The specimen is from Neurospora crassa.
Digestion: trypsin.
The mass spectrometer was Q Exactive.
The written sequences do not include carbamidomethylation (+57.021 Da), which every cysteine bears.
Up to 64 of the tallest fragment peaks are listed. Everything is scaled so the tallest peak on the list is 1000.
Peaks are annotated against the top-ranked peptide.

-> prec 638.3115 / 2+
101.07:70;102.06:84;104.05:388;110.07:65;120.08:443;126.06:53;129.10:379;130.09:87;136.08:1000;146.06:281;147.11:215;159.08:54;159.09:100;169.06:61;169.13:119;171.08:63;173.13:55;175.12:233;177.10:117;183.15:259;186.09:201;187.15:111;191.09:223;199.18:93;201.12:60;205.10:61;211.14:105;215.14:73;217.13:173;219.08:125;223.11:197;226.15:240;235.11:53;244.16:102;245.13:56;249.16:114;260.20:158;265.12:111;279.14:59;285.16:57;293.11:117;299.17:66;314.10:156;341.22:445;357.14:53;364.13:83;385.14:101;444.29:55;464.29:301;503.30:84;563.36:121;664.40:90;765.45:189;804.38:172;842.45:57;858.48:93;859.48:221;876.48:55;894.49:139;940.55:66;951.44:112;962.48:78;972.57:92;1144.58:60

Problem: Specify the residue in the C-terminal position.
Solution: The residue is lysine (K).

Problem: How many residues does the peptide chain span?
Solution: Peptide length = 11 residues.

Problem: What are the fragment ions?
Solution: Imm-E (102.06) | Imm-M (104.05) | Imm-F (120.08) | y1-H2O (129.10) | y1-NH3 (130.09) | Imm-Y (136.08) | y1 (147.11) | a2 (191.09) | b2 (219.08) | y2 (260.20) | b3-H2O (364.13) | y4 (464.29) | y5 (563.36) | y6 (664.40) | y7 (765.45) | y8-H2O (876.48) | y8 (894.49)

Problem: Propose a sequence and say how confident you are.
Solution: MSYETTVGFLK (0.90)

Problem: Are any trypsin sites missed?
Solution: No.